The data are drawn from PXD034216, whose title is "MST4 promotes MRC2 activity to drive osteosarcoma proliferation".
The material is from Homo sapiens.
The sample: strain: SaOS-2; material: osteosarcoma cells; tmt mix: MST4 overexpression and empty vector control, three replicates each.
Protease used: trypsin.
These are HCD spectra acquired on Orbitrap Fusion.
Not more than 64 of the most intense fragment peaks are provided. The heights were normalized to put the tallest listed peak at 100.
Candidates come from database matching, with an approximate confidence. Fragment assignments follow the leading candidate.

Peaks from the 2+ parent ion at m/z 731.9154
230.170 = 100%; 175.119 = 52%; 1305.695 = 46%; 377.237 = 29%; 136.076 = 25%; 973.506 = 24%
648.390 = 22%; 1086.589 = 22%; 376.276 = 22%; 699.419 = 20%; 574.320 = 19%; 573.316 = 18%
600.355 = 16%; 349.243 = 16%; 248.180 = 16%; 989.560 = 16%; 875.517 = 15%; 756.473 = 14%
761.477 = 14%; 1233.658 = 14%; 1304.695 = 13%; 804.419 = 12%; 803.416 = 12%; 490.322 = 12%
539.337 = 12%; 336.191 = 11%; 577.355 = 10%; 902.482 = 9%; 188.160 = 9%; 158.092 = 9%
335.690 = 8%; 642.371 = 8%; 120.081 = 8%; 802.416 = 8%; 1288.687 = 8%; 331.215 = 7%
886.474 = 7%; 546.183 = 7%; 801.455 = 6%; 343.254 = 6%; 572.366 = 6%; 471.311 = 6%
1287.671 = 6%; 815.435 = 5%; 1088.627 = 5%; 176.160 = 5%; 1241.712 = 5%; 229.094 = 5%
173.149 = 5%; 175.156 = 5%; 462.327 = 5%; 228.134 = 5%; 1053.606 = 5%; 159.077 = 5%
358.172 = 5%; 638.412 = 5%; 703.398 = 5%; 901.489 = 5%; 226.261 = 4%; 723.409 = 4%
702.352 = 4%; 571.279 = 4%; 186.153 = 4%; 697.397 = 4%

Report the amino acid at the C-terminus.
It is arginine (R).

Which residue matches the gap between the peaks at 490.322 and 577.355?
The match is serine (S): gap 87.033, residue mass 87.032.

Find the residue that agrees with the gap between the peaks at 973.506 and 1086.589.
A residue mass of 113.084, that of leucine or isoleucine (L/I), matches the observed gap of 113.083.

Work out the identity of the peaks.
y1+ 175.119; y6+ 702.352; y7+ 815.435; y8+ 886.474; y9+ 973.506; y10+ 1086.589; b1+ 377.237; b2+ 490.322; b3+ 577.355; b4+ 648.390; b5+ 761.477; b6+ 875.517; b7+ 989.560; b8+ 1088.627; y1-NH3+ 158.092; y3-NH3+ 358.172; y5-NH3+ 571.279; a1+ 349.243; a2+ 462.327; immonium F 120.081; whole tag 230.170

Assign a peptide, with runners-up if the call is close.
(tmt)-FISALNNVAER
Conf.: 0.99

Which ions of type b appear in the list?
b1, b2, b3, b4, b5, b6, b7 and b8.